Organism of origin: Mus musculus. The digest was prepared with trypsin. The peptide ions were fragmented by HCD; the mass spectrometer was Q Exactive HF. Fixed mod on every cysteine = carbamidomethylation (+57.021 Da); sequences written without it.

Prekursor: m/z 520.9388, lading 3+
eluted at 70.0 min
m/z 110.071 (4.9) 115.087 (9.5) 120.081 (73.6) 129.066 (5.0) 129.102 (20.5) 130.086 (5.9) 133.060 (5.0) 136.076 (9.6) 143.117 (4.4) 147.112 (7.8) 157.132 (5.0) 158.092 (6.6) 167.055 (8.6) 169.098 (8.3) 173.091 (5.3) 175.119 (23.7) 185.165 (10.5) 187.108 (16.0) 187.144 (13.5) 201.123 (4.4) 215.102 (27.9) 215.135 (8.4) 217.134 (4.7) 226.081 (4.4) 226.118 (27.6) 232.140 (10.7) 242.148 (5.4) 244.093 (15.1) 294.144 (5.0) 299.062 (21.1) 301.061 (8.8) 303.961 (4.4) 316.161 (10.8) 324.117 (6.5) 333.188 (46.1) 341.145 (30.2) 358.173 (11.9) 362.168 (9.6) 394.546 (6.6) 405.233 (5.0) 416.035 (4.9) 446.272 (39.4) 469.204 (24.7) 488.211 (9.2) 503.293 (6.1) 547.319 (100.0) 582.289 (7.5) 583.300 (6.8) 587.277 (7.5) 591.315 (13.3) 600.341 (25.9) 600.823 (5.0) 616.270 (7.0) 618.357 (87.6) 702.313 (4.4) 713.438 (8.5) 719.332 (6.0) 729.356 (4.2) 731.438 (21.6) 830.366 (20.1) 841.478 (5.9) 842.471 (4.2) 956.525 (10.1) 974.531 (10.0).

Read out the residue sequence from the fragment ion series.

With a charge of 3+, the precursor at m/z 520.9388 amounts to 1559.795 Da as a neutral molecule.

y series, C-terminal residue first, counted from water plus a proton (19.018):
y1 175.119: +156.101 = R
y2 232.140: +57.021 = G
y3 333.188: +101.048 = T
y4 446.272: +113.084 = L/I
y5 547.319: +101.047 = T
y6 618.357: +71.038 = A
y7 731.438: +113.081 = L/I
y9 974.531: +243.093 = a gap (could be D + Q, or E + N, or G + W, in either order)
Delta mass, final y ion to intact peptide (MH+): 586.27 = a gap (residues unknown)

Reading from the N-terminal end, the b series starts at a proton (1.007):
b2 215.102: +214.095 = a gap (could be D + V, in either order)
b3 362.168: +147.066 = F
b5 587.277: +225.109 = a gap (could be P + Q, in either order)
b6 702.313: +115.036 = D
b7 830.366: +128.053 = Q

Combined: <gap 214.095>F<gap 225.109>DQLATLTGR. These steps give only the mass of each gap. Each L may be isoleucine.

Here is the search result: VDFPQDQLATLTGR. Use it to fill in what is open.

214.095: VD, 214.095 by calculation
225.109: PQ, 225.111 by calculation
Whole peptide: calculated 1559.794 Da, measured 1559.795.

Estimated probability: 99%
Matched peaks:
imm(F) 120.081
y1-NH3 158.092
internal AT 173.091
y1 175.119
a2 187.108
b2 215.102
internal PQ 226.118
y2 232.140
internal QL 242.148
internal QD 244.093
y3-NH3 316.161
y3 333.188
internal PQD 341.145
b3 362.168
y4 446.272
internal PQDQ 469.204
internal DFPQ 488.211
y5 547.319
internal PQDQL 582.289
b5 587.277
y11-H2O²⁺ 591.315
y6-H2O 600.341
y6 618.357
b6 702.313
y7 731.438
b7 830.366
y8-NH3 842.471
y9 974.531